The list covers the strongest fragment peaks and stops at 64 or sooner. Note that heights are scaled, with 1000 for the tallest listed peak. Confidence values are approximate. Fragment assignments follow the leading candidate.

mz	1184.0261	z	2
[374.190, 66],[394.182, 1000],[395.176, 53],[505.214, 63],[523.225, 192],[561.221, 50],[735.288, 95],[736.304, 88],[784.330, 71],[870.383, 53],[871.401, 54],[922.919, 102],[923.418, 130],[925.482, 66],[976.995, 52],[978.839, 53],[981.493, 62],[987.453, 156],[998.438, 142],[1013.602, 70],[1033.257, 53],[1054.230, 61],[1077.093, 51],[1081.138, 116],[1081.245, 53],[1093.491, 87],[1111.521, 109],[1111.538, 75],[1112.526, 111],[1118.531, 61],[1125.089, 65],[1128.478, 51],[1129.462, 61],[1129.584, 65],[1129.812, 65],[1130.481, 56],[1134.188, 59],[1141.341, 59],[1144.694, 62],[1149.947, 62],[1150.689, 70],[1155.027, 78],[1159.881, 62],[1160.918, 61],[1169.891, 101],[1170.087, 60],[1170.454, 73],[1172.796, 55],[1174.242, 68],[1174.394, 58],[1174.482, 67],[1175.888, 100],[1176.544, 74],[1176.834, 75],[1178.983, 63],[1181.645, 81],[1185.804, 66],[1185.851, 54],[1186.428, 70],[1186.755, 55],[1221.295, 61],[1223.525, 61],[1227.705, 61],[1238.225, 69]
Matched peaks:
ion	m/z
y3	394.18
y4-H2O	505.21
y4	523.23
b5-H2O	561.22
y6	784.33
b7	870.38
b15^2	922.92
y15^2	923.42
b16^2	987.45
b8	998.44
b9	1111.52
b9 13C	1112.53
y9	1128.48
Potential peptides:
1. [Acetyl]-MNFSGKYQLQSQENFEPFM - 90%
Chemical formula: C106H151N25O33S2
Calculated monoisotopic mass: 2366.0348 Da
Mass error: +1.2 ppm
Explained intensity: 40%
Cleavages seen: 8 of 18
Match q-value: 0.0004
Protein's organism: Mus musculus
Measured neutral mass: 2366.038 Da

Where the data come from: The sample comes from Mus musculus. Recorded for this sample: material: liver; extract: endogenous peptide extract. No protease was added before measurement. What were the spectra measured on? timsTOF HT.